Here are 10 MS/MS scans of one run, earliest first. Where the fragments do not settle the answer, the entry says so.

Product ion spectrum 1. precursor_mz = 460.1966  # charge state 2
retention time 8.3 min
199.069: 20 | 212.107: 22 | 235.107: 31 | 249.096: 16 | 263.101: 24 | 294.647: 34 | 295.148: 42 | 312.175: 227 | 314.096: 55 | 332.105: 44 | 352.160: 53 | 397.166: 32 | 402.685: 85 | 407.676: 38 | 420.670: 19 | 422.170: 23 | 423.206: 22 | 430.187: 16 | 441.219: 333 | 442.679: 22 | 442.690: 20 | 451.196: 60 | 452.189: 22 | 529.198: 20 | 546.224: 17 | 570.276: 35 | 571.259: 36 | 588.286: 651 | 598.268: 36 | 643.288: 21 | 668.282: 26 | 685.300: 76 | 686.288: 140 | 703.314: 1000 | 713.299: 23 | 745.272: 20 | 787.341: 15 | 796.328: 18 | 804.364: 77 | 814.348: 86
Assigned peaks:
312.175	y2 +HR
441.219	y3 +E
588.286	y4 +F
294.647	y4^2
703.314	y5 +D
352.160	y5^2
804.364	y6 +T
402.685	y6^2
332.105	b3 +DTD
745.272	b6 +FEH
295.148	y2-NH3
423.206	y3-H2O
570.276	y4-H2O
571.259	y4-NH3
685.300	y5-H2O
686.288	y5-NH3
787.341	y6-NH3
199.069	b2-H2O
314.096	b3-H2O
451.196	parent-H2O^2
235.107	int(DF-CO)
263.101	int(DF)
529.198	int(DFEH)
Best match: DTDFEHR
Reliability: 0.95
Residues the ladder does not order: none

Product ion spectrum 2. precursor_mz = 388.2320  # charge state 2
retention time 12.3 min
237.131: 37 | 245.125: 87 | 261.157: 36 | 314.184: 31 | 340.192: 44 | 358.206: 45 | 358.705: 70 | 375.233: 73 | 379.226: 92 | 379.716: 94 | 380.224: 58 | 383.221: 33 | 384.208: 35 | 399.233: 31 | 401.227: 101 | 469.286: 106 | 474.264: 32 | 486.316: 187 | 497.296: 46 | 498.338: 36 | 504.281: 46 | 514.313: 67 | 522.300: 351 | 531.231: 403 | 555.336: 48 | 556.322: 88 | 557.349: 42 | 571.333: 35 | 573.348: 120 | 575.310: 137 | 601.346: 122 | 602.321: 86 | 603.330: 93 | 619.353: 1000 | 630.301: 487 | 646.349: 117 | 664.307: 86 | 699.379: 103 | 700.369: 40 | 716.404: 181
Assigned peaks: nothing assigned
Best match: no peptide assigned

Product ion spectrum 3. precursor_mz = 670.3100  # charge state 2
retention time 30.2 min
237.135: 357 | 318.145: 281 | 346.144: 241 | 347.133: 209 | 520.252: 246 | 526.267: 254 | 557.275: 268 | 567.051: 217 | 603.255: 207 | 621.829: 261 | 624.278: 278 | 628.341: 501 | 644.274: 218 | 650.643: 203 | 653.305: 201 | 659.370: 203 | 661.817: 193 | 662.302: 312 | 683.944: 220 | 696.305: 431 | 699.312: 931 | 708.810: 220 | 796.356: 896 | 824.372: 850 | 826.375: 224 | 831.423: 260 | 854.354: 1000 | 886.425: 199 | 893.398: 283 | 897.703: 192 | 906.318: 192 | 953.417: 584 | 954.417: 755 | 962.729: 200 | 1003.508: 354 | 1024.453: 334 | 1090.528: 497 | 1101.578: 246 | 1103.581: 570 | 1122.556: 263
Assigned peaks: nothing assigned
Best match: unassigned

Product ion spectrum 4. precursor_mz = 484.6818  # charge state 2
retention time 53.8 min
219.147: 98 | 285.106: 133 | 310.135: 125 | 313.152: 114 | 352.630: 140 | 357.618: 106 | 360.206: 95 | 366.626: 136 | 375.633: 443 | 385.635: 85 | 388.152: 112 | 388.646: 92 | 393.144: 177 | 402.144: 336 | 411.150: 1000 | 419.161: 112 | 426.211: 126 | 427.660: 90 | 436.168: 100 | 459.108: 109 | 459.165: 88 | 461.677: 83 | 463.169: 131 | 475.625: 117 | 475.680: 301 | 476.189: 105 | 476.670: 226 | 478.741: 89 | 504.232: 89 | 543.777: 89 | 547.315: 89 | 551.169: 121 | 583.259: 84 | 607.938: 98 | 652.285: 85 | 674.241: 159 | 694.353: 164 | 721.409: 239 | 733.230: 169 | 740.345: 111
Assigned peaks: nothing assigned
Best match: none found

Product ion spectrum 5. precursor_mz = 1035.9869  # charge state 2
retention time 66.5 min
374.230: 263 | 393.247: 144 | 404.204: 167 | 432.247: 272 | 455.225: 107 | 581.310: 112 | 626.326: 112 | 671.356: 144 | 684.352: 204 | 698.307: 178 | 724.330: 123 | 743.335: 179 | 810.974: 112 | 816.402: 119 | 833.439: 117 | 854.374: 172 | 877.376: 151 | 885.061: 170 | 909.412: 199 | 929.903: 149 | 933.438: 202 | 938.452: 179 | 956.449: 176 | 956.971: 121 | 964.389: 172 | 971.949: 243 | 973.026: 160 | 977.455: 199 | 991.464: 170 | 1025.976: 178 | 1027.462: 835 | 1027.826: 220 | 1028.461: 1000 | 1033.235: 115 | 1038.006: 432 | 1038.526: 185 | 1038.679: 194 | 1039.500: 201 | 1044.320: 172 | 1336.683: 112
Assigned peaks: nothing assigned
Best match: not identified

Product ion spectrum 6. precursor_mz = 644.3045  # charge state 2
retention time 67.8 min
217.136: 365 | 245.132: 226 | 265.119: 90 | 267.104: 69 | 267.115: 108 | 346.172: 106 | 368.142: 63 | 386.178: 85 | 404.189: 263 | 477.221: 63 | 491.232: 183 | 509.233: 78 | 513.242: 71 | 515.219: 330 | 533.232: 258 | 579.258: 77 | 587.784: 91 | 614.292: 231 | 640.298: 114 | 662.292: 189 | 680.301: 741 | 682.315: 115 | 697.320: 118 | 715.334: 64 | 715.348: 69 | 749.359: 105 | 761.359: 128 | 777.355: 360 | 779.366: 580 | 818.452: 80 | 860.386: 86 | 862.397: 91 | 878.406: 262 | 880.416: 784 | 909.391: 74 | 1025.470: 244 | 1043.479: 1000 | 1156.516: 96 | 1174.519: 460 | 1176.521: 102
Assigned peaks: nothing assigned
Best match: unknown

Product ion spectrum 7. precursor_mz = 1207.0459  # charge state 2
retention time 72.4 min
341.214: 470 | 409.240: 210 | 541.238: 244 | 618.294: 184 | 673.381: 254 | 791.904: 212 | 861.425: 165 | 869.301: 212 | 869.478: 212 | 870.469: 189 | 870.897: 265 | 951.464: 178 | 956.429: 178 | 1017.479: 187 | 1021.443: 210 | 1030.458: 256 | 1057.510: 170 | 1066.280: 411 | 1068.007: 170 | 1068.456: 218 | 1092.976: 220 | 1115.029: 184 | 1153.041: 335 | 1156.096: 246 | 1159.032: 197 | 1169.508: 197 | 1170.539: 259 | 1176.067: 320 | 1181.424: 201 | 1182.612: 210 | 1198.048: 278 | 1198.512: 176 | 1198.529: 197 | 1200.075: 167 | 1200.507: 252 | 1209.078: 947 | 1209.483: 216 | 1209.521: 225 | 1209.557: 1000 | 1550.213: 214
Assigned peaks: nothing assigned
Best match: not identified

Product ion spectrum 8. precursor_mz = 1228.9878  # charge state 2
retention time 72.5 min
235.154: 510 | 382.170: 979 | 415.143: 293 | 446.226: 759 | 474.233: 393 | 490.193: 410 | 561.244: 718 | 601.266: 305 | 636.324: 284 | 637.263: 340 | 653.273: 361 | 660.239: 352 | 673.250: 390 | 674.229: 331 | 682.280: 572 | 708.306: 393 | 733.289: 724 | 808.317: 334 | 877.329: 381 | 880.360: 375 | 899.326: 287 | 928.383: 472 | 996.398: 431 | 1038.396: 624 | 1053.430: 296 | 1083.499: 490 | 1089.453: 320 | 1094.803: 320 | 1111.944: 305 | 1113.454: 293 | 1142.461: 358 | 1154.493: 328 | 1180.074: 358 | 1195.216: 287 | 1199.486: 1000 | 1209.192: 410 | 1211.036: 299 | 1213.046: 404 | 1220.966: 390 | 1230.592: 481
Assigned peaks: nothing assigned
Best match: no reliable match

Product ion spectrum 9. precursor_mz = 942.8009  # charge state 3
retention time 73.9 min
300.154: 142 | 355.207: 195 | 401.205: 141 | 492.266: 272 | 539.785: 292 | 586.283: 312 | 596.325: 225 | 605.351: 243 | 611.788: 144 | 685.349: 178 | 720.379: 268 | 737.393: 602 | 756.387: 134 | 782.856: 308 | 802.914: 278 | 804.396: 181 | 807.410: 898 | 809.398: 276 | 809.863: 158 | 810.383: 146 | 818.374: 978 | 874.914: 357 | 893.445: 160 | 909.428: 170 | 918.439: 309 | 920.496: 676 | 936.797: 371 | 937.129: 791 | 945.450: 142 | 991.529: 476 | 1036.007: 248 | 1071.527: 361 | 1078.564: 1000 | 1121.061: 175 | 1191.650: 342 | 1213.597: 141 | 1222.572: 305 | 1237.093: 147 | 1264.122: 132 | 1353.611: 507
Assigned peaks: nothing assigned
Best match: no reliable match

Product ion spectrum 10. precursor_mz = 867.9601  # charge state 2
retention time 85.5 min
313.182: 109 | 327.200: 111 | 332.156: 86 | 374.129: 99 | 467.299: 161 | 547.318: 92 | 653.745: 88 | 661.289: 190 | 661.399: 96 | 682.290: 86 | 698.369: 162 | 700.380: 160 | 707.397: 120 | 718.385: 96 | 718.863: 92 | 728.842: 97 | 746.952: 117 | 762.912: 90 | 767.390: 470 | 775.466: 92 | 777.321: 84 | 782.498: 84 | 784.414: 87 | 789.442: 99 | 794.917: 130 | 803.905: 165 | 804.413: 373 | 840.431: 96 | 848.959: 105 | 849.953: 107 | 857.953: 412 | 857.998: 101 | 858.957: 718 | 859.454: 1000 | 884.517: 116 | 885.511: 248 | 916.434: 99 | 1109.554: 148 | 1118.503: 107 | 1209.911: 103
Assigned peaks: nothing assigned
Best match: unassigned

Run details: The sample derives from Homo sapiens. The sample: material: esophagogastric junction tissue. The proteins were cleaved with trypsin. MS instrument: autoflex.